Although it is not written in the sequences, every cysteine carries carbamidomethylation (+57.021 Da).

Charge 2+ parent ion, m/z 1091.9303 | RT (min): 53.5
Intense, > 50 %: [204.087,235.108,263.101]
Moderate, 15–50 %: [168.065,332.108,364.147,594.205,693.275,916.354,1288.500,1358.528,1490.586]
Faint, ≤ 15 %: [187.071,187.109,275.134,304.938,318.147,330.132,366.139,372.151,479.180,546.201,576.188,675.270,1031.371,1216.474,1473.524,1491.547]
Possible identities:
1. DFTDDVDSCETHSVDGQAAN (high)
Mods: only the fixed ones
Molecular formula: C86H127N25O40S
Intensity explained: 71%
Bond coverage: 7 of 19
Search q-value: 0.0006
Protein: Metalloendopeptidase (DPMN_149958, A0A9D4FCS7)
Observed mass: 2181.846 Da
Peptide ends: one end was not made by the enzyme
Assignments: 235.11: a2, 263.10: b2, 332.11: internal-TDD, 594.21: b5, 1358.53: y13-NH3, 364.15: b3, 693.28: b6, 1490.59: y14, 1288.50: y12, 675.27: b6-H2O, 1491.55: b13-H2O, 187.07: y2-NH3, 479.18: b4, 576.19: b5-H2O, 372.15: internal-DGQA, 187.11: internal-SV, 275.13: y3

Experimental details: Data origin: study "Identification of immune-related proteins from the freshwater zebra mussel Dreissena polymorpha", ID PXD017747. The biological material was derived from Dreissena polymorpha. The proteins had been digested by trypsin. Mass spectrometer: Q Exactive HF.